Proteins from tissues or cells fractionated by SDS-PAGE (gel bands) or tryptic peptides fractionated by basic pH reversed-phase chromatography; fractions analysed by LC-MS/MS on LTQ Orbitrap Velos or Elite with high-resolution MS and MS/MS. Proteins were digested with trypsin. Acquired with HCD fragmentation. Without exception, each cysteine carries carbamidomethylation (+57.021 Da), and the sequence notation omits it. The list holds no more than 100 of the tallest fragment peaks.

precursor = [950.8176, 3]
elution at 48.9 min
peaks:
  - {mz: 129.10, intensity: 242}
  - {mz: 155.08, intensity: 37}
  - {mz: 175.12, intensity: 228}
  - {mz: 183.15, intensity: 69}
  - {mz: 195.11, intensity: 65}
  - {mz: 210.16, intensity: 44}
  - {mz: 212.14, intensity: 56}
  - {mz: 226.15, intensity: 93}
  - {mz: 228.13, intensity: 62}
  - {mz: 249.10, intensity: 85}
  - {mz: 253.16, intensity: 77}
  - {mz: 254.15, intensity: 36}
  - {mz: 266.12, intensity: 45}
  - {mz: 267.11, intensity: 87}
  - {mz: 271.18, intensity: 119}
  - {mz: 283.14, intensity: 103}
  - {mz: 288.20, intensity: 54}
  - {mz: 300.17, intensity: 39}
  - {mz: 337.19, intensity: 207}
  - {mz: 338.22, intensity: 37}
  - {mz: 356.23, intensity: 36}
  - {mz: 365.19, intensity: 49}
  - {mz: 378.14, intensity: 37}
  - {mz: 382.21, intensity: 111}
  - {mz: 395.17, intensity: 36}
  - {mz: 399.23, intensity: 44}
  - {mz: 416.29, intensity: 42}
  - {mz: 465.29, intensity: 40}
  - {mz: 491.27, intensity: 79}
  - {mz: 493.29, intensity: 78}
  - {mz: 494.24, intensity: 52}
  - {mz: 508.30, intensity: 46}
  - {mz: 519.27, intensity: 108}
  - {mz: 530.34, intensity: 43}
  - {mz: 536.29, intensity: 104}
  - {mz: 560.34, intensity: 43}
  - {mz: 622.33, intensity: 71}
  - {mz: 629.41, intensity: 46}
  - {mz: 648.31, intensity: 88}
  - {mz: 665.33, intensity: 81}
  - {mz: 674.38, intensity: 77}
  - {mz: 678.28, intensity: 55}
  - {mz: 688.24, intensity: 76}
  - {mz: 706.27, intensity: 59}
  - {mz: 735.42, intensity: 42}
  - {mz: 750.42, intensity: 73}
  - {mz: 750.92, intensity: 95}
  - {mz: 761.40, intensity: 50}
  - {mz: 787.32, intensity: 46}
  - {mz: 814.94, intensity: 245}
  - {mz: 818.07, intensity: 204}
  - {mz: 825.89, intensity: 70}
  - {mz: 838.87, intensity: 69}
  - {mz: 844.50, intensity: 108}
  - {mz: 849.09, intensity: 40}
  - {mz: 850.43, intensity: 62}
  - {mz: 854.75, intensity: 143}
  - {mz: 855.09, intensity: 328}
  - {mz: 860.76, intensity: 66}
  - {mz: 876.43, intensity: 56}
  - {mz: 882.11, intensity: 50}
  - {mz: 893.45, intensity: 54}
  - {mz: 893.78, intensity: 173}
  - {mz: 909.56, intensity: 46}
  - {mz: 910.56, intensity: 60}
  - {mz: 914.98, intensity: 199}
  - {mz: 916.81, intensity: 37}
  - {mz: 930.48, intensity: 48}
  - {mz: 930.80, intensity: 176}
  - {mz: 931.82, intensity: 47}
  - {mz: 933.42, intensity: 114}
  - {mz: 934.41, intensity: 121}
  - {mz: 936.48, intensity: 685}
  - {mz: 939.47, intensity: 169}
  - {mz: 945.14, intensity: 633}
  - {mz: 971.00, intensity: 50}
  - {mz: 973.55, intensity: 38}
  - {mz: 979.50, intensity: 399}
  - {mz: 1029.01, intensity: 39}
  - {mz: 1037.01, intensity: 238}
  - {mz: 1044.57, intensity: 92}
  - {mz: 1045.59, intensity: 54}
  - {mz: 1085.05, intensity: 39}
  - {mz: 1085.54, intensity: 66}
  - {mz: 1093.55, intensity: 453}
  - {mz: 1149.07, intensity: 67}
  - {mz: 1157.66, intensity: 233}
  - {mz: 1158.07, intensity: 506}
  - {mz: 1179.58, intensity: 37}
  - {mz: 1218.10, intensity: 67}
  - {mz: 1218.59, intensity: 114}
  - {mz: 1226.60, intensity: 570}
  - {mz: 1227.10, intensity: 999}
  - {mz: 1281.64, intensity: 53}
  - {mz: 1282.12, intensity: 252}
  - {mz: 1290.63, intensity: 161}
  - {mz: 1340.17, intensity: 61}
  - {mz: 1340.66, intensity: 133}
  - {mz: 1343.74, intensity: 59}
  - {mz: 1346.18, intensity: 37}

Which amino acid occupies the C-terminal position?
Arginine, written R.

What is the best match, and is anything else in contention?
[Carbamyl]-KVQHELDEAEERADIAESQVNKLR (almost certain)

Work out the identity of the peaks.
y1 175.12 | internal-VQ 228.13 | internal-HE-H2O 249.10 | b2-H2O 253.16 | b2-NH3 254.15 | internal-QH 266.12 | internal-HE 267.11 | b2 271.18 | y2 288.20 | internal-NKL 356.23 | internal-VQH 365.19 | b3-NH3 382.21 | internal-QHE 395.17 | b3 399.23 | internal-VQHE 494.24 | a4 508.30 | b4-NH3 519.27 | y4 530.34 | b4 536.29 | y5 629.41 | b5-NH3 648.31 | b5 665.33 | y13²⁺ 750.42 | y13²⁺ 13C 750.92 | b6-NH3 761.40 | y14²⁺ 814.94 | y21³⁺ 818.07 | b14-NH3²⁺ 838.87 | y7 844.50 | y22³⁺ 860.76 | b7 893.45 | y23³⁺ 893.78 | y16²⁺ 914.98 | prec-NH3³⁺ 945.14 | y8 973.55 | y17²⁺ 979.50 | y18²⁺ 1037.01 | y9 1044.57 | y19-NH3²⁺ 1085.05 | y19²⁺ 1093.55 | y20-H2O²⁺ 1149.07 | y10 1157.66 | y20²⁺ 1158.07 | y21²⁺ 1226.60 | y21²⁺ 13C 1227.10 | y22-H2O²⁺ 1281.64 | b22²⁺ 1282.12 | y22²⁺ 1290.63 | y23²⁺ 1340.17 | y23²⁺ 13C 1340.66